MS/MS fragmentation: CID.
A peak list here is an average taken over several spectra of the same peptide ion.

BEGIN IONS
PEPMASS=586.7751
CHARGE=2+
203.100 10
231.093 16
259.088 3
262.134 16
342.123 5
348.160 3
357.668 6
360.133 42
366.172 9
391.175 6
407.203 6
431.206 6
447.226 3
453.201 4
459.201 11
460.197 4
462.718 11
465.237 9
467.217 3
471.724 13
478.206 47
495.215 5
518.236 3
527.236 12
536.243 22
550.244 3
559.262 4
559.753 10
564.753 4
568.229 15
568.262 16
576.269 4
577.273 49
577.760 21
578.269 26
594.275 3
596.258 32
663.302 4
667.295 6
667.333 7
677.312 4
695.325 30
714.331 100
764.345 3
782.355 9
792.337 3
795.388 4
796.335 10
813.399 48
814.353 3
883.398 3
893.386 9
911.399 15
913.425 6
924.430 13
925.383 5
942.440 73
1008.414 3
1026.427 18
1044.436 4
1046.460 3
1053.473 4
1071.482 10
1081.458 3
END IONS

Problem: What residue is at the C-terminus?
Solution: Lysine, i.e. K.

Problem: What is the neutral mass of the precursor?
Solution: 1171.536 Da, from (m/z − 1.00728) × 2.

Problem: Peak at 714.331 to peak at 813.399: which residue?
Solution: The spacing comes out at 99.068. That corresponds to valine (V), residue mass 99.068.

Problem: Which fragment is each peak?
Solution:
a2: 203.10
b2: 231.09
internal EE: 259.09
y2: 262.13
b3-H2O: 342.12
b6++: 348.16
y6++: 357.67
b3: 360.13
internal EVH: 366.17
y3: 391.18
y7++: 407.20
a4: 431.21
internal HVSE: 453.20
b4: 459.20
y4-H2O: 460.20
y8-H2O++: 462.72
internal EVHV: 465.24
y8++: 471.72
y4: 478.21
internal EEVH: 495.22
y9-H2O++: 527.24
y9++: 536.24
y5-H2O: 559.26
a5: 568.26
y5: 577.27
precursor-H2O++: 577.76
precursor-H2O++ M+1: 578.27
b5: 596.26
a6: 667.33
b6-H2O: 677.31
b6: 695.33
y6: 714.33
b7-H2O: 764.35
b7: 782.36
y7-H2O: 795.39
y7: 813.40
a8: 883.40
b8-H2O: 893.39
b8: 911.40
y8-H2O: 924.43
y8: 942.44
b9-H2O: 1008.41
b9: 1026.43
y9-H2O: 1053.47
y9: 1071.48

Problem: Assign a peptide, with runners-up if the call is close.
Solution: TEEVHVSEDK [confident]

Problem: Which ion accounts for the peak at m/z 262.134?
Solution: m/z 262.134 represents y2, namely the last 2 residues (DK), charge 1+.

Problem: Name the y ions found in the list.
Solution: y2, y3, y4, y5, y6, y7, y8 and y9.

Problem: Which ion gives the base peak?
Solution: The peak at m/z 714.331 is the ion y6, which here means the last 6 residues (HVSEDK), charge 1+.